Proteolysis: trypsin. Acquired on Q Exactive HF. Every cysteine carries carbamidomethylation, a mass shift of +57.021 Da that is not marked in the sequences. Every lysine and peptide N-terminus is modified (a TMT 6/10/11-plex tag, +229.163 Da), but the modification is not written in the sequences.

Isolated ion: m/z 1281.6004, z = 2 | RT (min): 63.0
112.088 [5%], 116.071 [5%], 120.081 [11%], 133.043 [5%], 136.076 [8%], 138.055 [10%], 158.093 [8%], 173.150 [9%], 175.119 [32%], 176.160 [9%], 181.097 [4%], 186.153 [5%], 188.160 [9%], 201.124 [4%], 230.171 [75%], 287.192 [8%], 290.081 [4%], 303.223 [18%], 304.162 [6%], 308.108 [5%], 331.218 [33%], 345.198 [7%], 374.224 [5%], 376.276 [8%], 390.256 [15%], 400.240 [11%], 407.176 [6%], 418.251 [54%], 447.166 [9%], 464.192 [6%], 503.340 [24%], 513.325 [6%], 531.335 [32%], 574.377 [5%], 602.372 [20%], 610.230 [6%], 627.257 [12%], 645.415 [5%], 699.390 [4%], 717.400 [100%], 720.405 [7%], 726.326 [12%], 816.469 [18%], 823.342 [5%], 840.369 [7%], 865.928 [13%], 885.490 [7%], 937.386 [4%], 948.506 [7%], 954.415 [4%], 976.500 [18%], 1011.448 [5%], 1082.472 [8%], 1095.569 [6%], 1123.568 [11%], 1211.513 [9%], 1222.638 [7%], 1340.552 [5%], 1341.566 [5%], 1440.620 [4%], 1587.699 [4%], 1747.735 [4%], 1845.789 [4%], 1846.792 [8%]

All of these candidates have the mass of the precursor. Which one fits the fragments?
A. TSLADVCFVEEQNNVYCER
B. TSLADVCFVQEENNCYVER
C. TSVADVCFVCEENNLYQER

A, namely TSLADVCFVEEQNNVYCER. b and y ion matches: 20 for A, 16 for B and 4 for C.

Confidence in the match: 99%
Fragment assignments: 112.09 imm(R-17), 120.08 imm(F), 133.04 imm(C(cam)), 136.08 imm(Y), 158.09 y1-17, 175.12 y1, 201.12 internal-SL, 230.17 whole tag, 290.08 internal-CE, 303.22 a1, 304.16 y2, 308.11 internal-CF, 331.22 b1, 390.26 a2, 400.24 b2-18, 407.18 internal-VCF, 418.25 b2, 447.17 y3-17, 464.19 y3, 503.34 a3, 513.33 b3-18, 531.34 b3, 574.38 a4, 602.37 b4, 610.23 y4-17, 627.26 y4, 699.39 b5-18, 717.40 b5, 726.33 y5, 816.47 b6, 823.34 y6-17, 840.37 y6, 937.39 y7-17, 948.51 a7, 954.42 y7, 976.50 b7, 1082.47 y8, 1095.57 a8, 1123.57 b8, 1211.51 y9, 1222.64 b9, 1340.55 y10, 1341.57 y10+i, 1845.79 y14, 1846.79 y14+i